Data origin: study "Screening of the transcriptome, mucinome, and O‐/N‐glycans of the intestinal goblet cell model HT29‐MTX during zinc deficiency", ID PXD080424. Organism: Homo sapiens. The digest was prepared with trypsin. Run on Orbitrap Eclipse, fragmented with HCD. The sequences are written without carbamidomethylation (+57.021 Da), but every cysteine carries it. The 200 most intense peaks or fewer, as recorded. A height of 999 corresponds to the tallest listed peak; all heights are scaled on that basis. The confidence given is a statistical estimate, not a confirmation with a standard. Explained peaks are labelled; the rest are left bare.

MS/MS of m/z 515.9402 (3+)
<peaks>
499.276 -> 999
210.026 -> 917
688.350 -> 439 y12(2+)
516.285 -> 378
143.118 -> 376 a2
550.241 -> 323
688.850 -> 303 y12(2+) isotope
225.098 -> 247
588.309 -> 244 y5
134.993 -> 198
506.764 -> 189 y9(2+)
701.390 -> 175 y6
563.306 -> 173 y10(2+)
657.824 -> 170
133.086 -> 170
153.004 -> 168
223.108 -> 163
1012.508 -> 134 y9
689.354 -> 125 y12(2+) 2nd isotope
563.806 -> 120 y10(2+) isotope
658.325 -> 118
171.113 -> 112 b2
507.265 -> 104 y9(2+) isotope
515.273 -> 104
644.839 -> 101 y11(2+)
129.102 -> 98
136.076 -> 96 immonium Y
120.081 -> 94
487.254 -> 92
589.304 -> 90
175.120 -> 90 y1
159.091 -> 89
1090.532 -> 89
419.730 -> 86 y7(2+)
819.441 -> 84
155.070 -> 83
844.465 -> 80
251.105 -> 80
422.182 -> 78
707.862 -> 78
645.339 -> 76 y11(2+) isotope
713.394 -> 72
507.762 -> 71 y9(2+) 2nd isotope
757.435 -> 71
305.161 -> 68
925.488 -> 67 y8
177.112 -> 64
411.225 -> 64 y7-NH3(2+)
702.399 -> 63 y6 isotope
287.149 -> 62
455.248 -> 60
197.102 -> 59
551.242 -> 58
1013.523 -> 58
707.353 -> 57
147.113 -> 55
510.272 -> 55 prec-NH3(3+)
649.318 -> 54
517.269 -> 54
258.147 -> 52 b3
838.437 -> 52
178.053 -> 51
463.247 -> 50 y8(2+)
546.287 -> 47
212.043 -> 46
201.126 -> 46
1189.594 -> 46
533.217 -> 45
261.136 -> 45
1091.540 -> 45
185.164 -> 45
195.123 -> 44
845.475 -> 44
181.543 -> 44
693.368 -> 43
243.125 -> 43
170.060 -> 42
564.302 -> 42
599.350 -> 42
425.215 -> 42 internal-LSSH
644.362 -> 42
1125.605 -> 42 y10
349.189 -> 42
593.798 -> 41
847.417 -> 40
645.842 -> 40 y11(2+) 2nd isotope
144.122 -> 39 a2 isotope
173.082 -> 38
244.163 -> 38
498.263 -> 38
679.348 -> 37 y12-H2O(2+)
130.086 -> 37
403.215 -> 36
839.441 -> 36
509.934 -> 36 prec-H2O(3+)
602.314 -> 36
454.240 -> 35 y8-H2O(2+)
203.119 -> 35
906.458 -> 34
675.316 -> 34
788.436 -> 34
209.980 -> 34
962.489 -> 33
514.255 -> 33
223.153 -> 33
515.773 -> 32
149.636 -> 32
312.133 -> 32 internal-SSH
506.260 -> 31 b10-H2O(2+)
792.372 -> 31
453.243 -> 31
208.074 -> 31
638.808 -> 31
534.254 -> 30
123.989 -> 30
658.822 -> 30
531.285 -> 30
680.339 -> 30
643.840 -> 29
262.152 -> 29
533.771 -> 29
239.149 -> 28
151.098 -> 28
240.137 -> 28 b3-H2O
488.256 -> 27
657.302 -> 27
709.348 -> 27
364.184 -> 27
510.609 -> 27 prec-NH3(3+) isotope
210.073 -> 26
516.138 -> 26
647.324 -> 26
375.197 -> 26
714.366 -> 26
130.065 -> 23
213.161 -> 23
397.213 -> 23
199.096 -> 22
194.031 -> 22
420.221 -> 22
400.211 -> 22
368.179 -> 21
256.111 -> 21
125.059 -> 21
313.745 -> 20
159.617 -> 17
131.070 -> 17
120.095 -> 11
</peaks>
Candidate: GLSYLSSHIANVER 99%
PTMs: none
Elemental formula: C67H108N20O22
Calculated monoisotopic mass: 1544.7947 Da
Error: +2.6 ppm
Intensity explained: 31%
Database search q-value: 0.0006
Cleavage: one end was not made by the enzyme
Residues whose order the peaks leave open: G1-L2, A10-E13